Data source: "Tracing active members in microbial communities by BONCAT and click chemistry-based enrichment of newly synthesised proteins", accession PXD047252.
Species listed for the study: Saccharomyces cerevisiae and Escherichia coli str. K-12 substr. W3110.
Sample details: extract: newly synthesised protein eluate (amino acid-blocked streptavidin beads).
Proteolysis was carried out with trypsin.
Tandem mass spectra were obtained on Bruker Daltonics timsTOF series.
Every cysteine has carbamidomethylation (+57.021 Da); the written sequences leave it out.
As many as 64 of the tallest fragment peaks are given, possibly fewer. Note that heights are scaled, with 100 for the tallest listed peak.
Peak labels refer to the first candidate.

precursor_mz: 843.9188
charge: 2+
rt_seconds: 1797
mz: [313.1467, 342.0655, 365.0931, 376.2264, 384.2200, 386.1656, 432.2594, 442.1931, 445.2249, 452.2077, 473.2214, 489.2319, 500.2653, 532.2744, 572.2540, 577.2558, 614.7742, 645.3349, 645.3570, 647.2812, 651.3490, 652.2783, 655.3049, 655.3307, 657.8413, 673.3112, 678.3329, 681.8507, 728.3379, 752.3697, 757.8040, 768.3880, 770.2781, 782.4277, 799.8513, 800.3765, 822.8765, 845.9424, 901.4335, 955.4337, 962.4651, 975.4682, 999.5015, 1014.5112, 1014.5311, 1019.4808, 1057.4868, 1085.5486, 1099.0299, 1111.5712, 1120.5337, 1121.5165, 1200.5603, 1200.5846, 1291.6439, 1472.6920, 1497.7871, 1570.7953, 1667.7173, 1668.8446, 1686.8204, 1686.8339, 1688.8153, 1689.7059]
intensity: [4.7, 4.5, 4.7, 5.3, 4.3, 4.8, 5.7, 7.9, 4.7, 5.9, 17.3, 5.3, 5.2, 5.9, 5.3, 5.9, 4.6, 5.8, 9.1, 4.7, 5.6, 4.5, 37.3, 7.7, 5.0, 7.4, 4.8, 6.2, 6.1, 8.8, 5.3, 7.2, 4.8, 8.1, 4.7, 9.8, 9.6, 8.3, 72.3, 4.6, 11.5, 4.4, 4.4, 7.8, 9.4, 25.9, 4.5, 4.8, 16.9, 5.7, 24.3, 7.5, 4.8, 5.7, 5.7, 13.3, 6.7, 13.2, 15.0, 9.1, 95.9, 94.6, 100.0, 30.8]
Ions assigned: 577.2558 is y5, 655.3049 is b7-H2O, 673.3112 is b7, 728.3379 is y14-NH3²⁺, 768.3880 is b8-H2O, 901.4335 is y8, 1014.5311 is y9, 1085.5486 is y10, 1200.5846 is y11, 1472.6920 is y14, 1686.8204 is p
Candidates:
1) TISGQDALPNISDAER, 90%
PTMs: none | Formula: C69H115N21O28 | Monoisotopic mass: 1685.8220 Da | Precursor error: +0.6 ppm | Bonds covered: 6 of 15 | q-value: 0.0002 | Organism: Escherichia coli | Order not shown by the fragments: T1-I2, S3-Q5, P9-I11, S12-R16